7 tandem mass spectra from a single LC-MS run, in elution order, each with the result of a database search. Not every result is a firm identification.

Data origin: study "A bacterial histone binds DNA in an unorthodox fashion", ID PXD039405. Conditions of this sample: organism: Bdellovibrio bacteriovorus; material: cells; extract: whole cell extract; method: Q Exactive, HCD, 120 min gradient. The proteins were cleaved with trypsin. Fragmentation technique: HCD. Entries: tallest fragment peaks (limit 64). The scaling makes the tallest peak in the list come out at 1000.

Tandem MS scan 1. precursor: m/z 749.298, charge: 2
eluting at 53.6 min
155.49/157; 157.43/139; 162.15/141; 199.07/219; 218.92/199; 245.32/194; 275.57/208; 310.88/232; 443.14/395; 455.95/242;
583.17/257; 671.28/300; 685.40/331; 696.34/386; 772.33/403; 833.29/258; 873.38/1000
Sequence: EDDTYTTYNSC[+57.0215]K selected as M+1 (90%)
Modified residues: carbamidomethylation on C11 | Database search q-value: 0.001
Fragment ions:
873.38: y7
772.33: y6
443.14: b4-H2O
671.28: y5

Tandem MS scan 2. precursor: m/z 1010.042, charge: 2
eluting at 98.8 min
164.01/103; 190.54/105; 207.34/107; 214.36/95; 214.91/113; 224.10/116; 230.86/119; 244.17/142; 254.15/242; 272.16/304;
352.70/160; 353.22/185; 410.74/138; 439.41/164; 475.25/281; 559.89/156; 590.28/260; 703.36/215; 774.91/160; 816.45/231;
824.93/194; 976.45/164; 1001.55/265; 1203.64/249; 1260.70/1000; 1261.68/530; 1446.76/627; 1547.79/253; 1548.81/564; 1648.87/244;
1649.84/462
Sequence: IASVTTWGTTK[+57.0215]LLDGSSPK (70%)
Fragment ions:
1260.70: y12
1446.76: y13
272.16: b3
475.25: y5
1001.55: y9
590.28: y6
1547.79: y14
1203.64: b11
1648.87: y15
254.15: b3-H2O
816.45: y8
703.36: y7
824.93: y15^2
353.22: b4-H2O
244.17: y2

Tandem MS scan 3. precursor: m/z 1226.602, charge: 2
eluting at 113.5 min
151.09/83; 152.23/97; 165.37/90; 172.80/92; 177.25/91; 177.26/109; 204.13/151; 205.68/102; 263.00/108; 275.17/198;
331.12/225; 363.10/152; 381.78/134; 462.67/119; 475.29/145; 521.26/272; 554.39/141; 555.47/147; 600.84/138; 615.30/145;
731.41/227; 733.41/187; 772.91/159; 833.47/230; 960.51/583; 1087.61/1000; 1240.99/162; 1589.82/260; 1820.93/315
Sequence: SDGALGMGGSSGSNSLLGATGAQSLAGK selected as M+1 (45%) or SDGALGM[+15.9949]GGASGSNSLLGATGAQSLAGK selected as M+1 (15%)
The evidence is split between these peptides.
Fragment ions for the leading candidate:
960.51: y11
731.41: y8
331.12: b4
275.17: y3
204.13: y2
475.29: y5

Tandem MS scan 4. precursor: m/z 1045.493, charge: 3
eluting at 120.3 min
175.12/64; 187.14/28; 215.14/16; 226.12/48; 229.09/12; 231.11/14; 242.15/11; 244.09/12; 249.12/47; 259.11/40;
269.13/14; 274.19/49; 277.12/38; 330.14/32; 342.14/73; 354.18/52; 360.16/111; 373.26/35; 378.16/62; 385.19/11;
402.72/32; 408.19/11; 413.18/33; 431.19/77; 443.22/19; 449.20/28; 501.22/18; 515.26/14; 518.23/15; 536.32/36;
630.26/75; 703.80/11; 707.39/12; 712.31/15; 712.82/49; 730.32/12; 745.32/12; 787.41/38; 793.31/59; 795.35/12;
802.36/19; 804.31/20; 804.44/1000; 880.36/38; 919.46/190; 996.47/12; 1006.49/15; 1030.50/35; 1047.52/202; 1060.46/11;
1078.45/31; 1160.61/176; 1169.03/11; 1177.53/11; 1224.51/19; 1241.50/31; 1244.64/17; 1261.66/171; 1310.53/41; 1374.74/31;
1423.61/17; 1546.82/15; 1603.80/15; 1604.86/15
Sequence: EFTAPQQM[+15.9949]EYSTTGGNLTLQDPGNYVVR selected as M+2 (80%) or EFTAPQQM[+15.9949]EYSTTGGN[+0.9840]LTLQDPGNYVVR selected as M+1 (15%)
The extra dalton could be deamidation or an isotope peak.
Fragment ions for the leading candidate:
804.44: y7
1047.52: y9
919.46: y8
1160.61: y10
1261.66: y11
360.16: b3-H2O
431.19: b4-H2O
630.26: int PQQM[+15.9949]E
175.12: y1
378.16: b3
793.31: int PQQM[+15.9949]EY
354.18: int PQQ
274.19: y2
226.12: int PQ
249.12: a2
1310.53: b11-H2O
259.11: b2-H2O
277.12: b2
787.41: y7-NH3
536.32: y4
373.26: y3
1030.50: y9-NH3
402.72: y7^2
330.14: int TGGN
1374.74: y12
1078.45: b9
1241.50: b10
449.20: b4
187.14: int LT-CO
802.36: b7
501.22: int PQQM[+15.9949]
1244.64: y11-NH3
215.14: int LT
269.13: int PGN
515.26: y9-H2O^2
244.09: int QD
707.39: y6
229.09: int GGN
242.15: int LQ

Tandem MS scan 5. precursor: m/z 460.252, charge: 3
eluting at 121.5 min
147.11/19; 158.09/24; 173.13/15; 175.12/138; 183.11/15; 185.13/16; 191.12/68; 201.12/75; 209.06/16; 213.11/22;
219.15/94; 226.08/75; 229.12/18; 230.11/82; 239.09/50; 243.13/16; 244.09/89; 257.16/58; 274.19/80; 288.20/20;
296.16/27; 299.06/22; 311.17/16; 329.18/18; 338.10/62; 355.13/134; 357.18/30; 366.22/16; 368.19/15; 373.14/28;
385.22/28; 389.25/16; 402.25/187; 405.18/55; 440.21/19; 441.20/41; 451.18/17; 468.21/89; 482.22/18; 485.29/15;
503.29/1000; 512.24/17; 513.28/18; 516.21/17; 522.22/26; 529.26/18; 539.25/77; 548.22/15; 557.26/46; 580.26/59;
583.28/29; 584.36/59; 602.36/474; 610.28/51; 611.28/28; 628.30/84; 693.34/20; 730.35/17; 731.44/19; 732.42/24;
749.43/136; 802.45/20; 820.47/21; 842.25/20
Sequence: ENELAAFVTQVR selected as M+2 (90%)
Modified residues: none | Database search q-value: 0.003
Fragment ions:
503.29: y4
602.36: y5
402.25: y3
175.12: y1
749.43: y6
355.13: b3-H2O
468.21: b4-H2O
244.09: b2
628.30: b6
230.11: int TQ
274.19: y2
539.25: b5-H2O
226.08: b2-H2O
201.12: int VT
584.36: y5-H2O
257.16: y2-NH3
610.28: b6-H2O
557.26: b5
357.18: int NEL
373.14: b3
385.22: y3-NH3
158.09: y1-NH3
820.47: y7
802.45: y7-H2O
329.18: int VTQ
529.26: a5
311.17: int VTQ-H2O
243.13: int EL
185.13: int LA
366.22: y6-H2O^2
173.13: int VT-CO
183.11: int VT-H2O
485.29: y4-H2O

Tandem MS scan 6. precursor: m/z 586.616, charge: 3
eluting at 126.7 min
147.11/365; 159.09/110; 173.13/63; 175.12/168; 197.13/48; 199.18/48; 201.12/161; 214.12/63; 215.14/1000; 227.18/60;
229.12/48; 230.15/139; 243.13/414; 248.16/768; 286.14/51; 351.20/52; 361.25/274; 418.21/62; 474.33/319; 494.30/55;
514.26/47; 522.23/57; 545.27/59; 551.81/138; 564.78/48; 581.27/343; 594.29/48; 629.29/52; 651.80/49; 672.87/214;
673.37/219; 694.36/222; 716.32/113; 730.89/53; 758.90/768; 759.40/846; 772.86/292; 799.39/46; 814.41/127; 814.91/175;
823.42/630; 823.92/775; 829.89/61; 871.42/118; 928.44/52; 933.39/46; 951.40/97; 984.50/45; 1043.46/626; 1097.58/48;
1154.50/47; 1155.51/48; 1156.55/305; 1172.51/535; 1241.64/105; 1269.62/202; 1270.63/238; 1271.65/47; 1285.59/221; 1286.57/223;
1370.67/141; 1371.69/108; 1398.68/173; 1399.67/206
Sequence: VNLEDEAASIIYQDR + a sodium ion in place of a proton (+21.982 Da) (site open) (40%)
Fragment ions:
581.27: y4
772.86: y13^2
694.36: y5
1285.59: y11-NH3
175.12: y1
716.32: y12^2
951.40: b9
214.12: b2
418.21: y3
829.89: y14^2
651.80: y11^2
594.29: y10^2
933.39: b9-H2O

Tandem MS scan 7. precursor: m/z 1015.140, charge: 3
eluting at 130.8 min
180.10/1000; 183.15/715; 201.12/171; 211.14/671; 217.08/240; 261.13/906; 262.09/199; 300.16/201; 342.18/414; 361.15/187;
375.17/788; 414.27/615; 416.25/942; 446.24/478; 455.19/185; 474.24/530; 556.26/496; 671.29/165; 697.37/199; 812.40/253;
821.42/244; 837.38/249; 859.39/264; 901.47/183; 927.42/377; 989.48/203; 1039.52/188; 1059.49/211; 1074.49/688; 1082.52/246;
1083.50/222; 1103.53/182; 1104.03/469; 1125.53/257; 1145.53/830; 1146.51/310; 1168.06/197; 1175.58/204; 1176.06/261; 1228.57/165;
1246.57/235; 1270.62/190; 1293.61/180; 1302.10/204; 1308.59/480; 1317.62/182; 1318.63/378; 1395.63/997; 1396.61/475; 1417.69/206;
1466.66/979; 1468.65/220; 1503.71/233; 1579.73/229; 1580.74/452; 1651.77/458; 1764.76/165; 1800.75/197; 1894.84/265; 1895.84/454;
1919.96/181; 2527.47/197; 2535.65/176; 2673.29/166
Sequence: LM[+15.9949]NVTFDPTIEDALASYAFDDSGHPATK selected as M+1 (99%)
Modified residues: oxidation on M2 | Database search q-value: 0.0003
Fragment ions:
1395.63: y13
1466.66: y14
416.25: y4
261.13: b2
1145.53: y11
375.17: b3
1074.49: y10
474.24: b4
556.26: int PTIED
1308.59: y12
446.24: a4
1104.03: y21^2 M+1
1895.84: y18 M+1
1580.74: y15 M+1
927.42: y9
1894.84: y18
812.40: y8
837.38: b7
1579.73: y15
300.16: int DAL
697.37: y7
361.15: int M[+15.9949]NV
1103.53: y21^2